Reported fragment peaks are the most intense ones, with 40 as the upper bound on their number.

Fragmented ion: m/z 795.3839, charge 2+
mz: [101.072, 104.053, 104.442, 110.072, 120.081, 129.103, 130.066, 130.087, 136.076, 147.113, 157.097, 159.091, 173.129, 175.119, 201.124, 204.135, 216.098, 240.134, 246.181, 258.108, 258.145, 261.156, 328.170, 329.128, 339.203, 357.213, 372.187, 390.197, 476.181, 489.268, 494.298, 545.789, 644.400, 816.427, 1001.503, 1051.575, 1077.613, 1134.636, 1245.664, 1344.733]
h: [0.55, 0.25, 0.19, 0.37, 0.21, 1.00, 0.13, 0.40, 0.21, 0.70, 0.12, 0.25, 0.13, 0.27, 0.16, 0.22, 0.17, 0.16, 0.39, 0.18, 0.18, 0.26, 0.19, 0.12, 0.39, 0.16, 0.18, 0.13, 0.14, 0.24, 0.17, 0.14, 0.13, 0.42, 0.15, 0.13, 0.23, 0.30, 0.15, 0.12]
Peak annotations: 147.113 is y1 +K; 261.156 is y2 +N; 390.197 is y3 +E; 489.268 is y4 +V; 816.427 is y7 +PMV; 1001.503 is y9 +GQ; 476.181 is b4; 129.103 is y1-H2O; 130.087 is y1-NH3; 372.187 is y3-H2O; 329.128 is b3-H2O; 328.170 is internal-PMV; 101.072 is immonium Q; 104.053 is immonium M
Candidates, best first:
#1 MSQELGQPMVVENK 99%
Modifications: none
Theoretical neutral mass: 1588.7589 Da
Mass error: -3.6 ppm
Share of listed intensity explained: 47%
Bond coverage: 7 of 13
Protein: Tripartite tricarboxylate transporter family receptor (L490_3873, A0ABR4RAC9)
Protein positions: 57-70
Species: Bordetella bronchiseptica
Observed mass: 1588.753 Da
Residues whose order the peaks leave open: M1-E4, G6-Q7, P8-V10
Probable second peptide in the scan: VGVTVGPHAQIGEVVK/2 at m/z 795.45, with 157.097 is b2; 246.181 is y2; 357.213 is b4; 644.400 is y6; 1245.664 is b13; 1344.733 is b14

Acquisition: Taxonomy: Bordetella bronchiseptica. Sample conditions: material: cells; medium: Stainer-Scholte medium. Proteolysis: trypsin. Instrument of acquisition: Q Exactive.